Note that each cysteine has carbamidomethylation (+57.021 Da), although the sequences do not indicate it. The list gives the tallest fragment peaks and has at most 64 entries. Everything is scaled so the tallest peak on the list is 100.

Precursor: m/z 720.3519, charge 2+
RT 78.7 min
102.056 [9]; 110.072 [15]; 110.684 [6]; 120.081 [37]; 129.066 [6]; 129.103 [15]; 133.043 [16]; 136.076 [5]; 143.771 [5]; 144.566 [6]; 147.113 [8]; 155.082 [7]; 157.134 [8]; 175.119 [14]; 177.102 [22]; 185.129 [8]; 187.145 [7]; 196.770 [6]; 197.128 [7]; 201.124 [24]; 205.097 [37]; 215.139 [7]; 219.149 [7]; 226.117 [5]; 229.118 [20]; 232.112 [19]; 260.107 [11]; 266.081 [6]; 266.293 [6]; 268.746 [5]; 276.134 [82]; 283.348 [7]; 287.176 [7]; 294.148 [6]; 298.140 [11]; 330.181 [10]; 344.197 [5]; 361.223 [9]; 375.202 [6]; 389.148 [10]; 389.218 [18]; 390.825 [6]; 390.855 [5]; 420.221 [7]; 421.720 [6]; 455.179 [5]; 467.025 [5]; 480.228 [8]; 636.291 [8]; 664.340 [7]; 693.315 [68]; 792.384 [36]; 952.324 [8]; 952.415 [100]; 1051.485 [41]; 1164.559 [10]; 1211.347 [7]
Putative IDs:
#1 GFALVCVGSEASSR: 99%
Modifications: only the fixed ones; Precursor mass error: +1.2 ppm; Explained intensity: 66%; Cleavages seen: 9 of 13; Protein match: Cleavage and polyadenylation specificity factor subunit 6 (cpsf6, A0A8P4K2C3); Protein positions: 170-183; Protein's organism: Dicentrarchus labrax; Precursor neutral mass: 1438.689 Da; Order taken from the database: G1-F2, S9-E10, A11-S13
Peak assignments: 952.415: y9; 276.134: b3; 693.315: y7; 1051.485: y10; 120.081: immonium F; 205.097: b2; 792.384: y8; 177.102: a2; 232.112: VC-CO internal; 389.218: b4; 133.043: immonium C(cam); 175.119: y1; 260.107: VC internal; 1164.559: y11; 361.223: a4; 102.056: immonium E; 636.291: y6; 185.129: AL internal; 157.134: AL-CO internal; 420.221: y4

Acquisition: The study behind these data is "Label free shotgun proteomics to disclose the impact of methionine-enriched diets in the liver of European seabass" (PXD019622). The sample was taken from Dicentrarchus labrax. Enzymatic digestion was performed using trypsin. Instrument for these spectra: Q Exactive.